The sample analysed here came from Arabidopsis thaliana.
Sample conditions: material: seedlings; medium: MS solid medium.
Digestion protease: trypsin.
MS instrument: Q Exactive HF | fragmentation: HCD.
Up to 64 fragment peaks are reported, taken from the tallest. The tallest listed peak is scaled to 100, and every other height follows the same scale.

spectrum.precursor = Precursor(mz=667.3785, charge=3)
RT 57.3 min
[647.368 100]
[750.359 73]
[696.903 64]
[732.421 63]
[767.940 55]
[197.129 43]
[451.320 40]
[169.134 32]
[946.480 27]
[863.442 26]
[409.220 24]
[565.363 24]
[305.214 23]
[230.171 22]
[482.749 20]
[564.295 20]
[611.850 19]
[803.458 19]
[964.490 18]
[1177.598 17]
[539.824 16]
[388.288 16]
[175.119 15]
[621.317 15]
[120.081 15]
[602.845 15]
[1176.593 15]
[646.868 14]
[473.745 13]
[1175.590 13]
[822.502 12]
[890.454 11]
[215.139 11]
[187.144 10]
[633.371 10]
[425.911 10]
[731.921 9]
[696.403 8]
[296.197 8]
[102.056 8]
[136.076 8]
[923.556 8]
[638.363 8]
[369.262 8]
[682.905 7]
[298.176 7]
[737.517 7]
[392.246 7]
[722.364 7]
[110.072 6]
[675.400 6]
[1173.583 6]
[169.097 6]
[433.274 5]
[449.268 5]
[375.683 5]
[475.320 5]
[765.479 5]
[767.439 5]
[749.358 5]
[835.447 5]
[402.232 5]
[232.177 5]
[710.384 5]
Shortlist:
* (+304.21)-SGN(+0.98)GEITITGVTNK(+304.21) (confidence 0.99)
Modifications: a TMTpro tag on the N-terminus, deamidation on N3 and a TMTpro tag on K14
Calculated mass: 1999.1083 Da
Explained intensity: 29%
Bond coverage: 12 of 13
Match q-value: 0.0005
Measured neutral mass: 1999.114 Da
Peak annotations: 102.056 = imm. E, 305.214 = tag ion, 392.246 = b1, 449.268 = b2, 451.320 = y1, 564.295 = b3, 565.363 = y2, 621.317 = b4, 722.364 = a5, 750.359 = b5, 765.479 = y4, 822.502 = y5, 835.447 = a6, 863.442 = b6, 923.556 = y6, 946.480 = b7-H2O, 964.490 = b7